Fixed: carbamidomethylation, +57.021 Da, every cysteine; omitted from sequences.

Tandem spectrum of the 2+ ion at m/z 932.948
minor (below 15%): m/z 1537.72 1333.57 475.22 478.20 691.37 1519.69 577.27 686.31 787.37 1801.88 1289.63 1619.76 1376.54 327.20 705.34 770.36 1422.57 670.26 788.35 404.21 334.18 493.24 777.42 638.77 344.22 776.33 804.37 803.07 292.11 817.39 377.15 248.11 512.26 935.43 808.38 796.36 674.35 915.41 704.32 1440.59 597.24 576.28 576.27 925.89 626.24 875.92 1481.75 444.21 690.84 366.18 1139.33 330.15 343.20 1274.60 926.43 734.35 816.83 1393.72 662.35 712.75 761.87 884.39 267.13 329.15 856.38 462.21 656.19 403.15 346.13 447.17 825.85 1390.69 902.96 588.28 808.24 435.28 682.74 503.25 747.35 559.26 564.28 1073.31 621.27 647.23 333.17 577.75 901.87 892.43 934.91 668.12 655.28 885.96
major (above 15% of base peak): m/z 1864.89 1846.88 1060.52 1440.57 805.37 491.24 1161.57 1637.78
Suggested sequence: DIVM[Oxidation]TQTPSSQAVSAGEK - fairly high
Modifications: oxidation on M4
Molecular formula: C76H129N21O31S
Monoisotopic mass: 1863.8884 Da
Explained intensity: 45%
Cleavages seen: 8 of 17
Cleavage: one end was not made by the enzyme
Peak annotations: 333.17: y3, 377.15: internal-M[Oxidation]TQ, 404.21: y4, 475.22: b4, 478.20: internal-M[Oxidation]TQT, 491.24: y5, 576.27: b5, 686.31: b6-H2O, 704.32: b6, 787.37: b7-H2O, 788.35: b7-NH3, 805.37: b7, 1060.52: y11, 1161.57: y12, 1289.63: y13, 1390.69: y14, 1519.69: y15-H2O, 1537.72: y15, 1619.76: y16-NH3, 1864.89: p

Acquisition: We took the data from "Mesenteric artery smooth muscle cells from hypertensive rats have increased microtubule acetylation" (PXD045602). This one is from Rattus norvegicus. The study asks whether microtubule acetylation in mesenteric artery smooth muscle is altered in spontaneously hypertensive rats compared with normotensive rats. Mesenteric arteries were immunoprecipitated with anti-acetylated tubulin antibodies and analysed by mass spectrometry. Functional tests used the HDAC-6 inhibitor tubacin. Protease: trypsin. Spectra were acquired on timsTOF Pro. Fragments with a clear isotope pattern were recalculated as singly charged ions.